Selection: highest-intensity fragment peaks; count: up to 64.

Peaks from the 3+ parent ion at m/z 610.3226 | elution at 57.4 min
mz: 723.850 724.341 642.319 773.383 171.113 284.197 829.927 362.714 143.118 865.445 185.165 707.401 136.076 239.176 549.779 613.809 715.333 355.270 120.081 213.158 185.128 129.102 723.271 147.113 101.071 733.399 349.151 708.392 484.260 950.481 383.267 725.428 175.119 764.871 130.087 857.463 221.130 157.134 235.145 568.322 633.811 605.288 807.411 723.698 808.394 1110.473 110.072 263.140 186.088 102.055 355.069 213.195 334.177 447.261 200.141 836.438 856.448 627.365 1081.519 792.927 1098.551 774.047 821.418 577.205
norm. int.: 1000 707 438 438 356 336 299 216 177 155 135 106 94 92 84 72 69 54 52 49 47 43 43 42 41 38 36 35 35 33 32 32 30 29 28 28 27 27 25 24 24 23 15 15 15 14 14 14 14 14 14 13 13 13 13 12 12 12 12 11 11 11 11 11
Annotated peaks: 723.85 -> y13++ | 642.32 -> y12++ | 773.38 -> y14++ | 171.11 -> b2 | 284.20 -> b3 | 829.93 -> y15++ | 362.71 -> y7++ | 143.12 -> a2 | 865.45 -> y16++ | 707.40 -> y7-NH3 | 136.08 -> immonium Y | 549.78 -> y10++ | 613.81 -> y11++ | 715.33 -> y13-NH3++ | 355.27 -> a4 | 185.13 -> int(AL) | 101.07 -> immonium Q | 349.15 -> int(YGQ) | 484.26 -> y9++ | 950.48 -> y9-NH3 | 383.27 -> b4 | 175.12 -> y1 | 764.87 -> y14-NH3++ | 157.13 -> int(AL-CO) | 235.15 -> int(VY-CO) | 633.81 -> y12-NH3++ | 605.29 -> y11-NH3++ | 263.14 -> int(VY) | 186.09 -> int(GQ) | 102.06 -> immonium E | 447.26 -> int(ALVY) | 836.44 -> y8-NH3 | 856.45 -> y16-H2O++ | 627.37 -> y6 | 1081.52 -> y10-NH3 | 1098.55 -> y10 | 821.42 -> y15-NH3++
Candidate sequences: {"VALVYGQMNEPPGARAR": 0.99}
Elemental formula: C79H129N25O23S | Error: +2.5 ppm | Protein: ATP synthase F(1) complex catalytic subunit beta, mitochondrial (Atp5f1b, P56480) | Protein's organism: Mus musculus | Precursor neutral mass: 1827.946 Da | Residues whose order the peaks leave open: N9-E10, P12-A16

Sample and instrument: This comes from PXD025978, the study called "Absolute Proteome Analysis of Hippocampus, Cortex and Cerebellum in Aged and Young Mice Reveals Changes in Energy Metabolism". The sample was taken from Mus musculus. Sample details: strain: C57BL/10J; extract: SDS lysate, MED FASP LysC and trypsin digest. enzyme=trypsin. Fragmentation by HCD; spectra measured on Q Exactive HF.